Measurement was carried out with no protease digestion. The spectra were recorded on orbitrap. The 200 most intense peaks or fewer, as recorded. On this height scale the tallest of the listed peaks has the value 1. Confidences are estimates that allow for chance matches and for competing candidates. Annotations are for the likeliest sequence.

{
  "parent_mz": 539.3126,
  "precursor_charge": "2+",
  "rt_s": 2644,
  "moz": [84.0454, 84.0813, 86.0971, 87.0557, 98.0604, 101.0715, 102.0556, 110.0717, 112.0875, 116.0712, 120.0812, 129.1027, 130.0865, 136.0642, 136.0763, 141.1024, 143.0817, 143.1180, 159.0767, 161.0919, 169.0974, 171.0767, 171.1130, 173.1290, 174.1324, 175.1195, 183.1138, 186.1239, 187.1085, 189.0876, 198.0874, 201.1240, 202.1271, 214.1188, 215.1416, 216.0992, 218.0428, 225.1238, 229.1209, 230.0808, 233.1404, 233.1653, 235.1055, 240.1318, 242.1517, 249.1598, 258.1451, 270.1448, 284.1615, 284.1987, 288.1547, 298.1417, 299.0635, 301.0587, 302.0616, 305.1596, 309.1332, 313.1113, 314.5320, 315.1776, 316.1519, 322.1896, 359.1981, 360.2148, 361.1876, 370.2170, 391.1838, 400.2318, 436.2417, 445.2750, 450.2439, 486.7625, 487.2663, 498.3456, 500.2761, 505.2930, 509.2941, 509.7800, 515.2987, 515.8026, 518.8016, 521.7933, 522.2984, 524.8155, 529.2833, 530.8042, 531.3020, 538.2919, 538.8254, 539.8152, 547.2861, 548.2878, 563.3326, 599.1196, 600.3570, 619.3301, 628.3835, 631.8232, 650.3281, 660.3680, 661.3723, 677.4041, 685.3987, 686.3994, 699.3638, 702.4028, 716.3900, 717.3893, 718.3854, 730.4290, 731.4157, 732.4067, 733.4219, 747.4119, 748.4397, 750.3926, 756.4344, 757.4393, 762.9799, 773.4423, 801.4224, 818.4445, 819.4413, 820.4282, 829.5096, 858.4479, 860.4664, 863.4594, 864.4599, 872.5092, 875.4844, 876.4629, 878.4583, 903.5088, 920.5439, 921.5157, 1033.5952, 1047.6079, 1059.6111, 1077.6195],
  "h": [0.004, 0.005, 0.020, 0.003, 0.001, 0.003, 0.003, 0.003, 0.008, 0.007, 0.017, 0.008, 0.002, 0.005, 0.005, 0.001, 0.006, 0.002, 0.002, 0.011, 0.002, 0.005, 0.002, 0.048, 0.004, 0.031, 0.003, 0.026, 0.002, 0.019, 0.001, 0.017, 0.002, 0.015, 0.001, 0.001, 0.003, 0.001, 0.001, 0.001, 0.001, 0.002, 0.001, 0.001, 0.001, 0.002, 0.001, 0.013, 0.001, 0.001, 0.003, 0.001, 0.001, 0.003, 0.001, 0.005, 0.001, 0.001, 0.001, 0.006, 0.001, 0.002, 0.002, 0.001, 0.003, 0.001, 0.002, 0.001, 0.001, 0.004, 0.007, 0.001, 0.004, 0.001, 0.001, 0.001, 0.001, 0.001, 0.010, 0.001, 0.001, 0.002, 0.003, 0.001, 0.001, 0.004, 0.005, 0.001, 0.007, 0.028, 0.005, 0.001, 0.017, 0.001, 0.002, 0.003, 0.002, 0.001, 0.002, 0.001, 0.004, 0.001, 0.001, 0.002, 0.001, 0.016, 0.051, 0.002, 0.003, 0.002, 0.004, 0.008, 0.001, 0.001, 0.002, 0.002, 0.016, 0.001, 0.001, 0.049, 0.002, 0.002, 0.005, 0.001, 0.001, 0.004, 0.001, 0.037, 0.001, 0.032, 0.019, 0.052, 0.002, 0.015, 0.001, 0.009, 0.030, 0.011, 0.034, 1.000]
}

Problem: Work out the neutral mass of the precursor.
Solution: A neutral mass of 1076.611 Da follows from (m/z − 1.00728) × 2.

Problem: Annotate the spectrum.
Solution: Imm-Q-NH3 = 84.0454; Imm-L/I = 86.0971; Imm-Q = 101.0715; Imm-R-NH3 = 112.0875; Imm-F = 120.0812; a(2) = 161.0919; b(2)-H2O = 171.0767; y(1) = 175.1195; b(2) = 189.0876; b(3)-H2O = 270.1448; b(3) = 288.1547; y(2)-NH3 = 305.1596; y(2) = 322.1896; b(4) = 359.1981; y(7)++ = 445.2750; y(3) = 450.2439; b(5) = 515.2987; precursor-NH3++ = 530.8042; y(4) = 563.3326; b(6) = 628.3835; y(5)-NH3 = 702.4028; b(7) = 756.4344; b(7) isotope = 757.4393; y(6)-NH3 = 773.4423; y(7)-NH3 = 872.5092; b(8) = 903.5088; precursor = 1077.6195

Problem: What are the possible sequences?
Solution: STVARIQFR, probability 0.99

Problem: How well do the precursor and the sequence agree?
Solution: Compared with the calculated m/z (539.3118), the error amounts to +1.5 ppm.

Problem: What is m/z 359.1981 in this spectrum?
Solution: Peak at m/z 359.1981, assigned b(4): the first 4 residues (STVA), charge 1+.

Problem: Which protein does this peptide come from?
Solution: UBX domain-containing protein 4 (UBXN4, Q92575), residues 317 to 325.

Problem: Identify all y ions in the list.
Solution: y1, y2, y3, y4 and y7.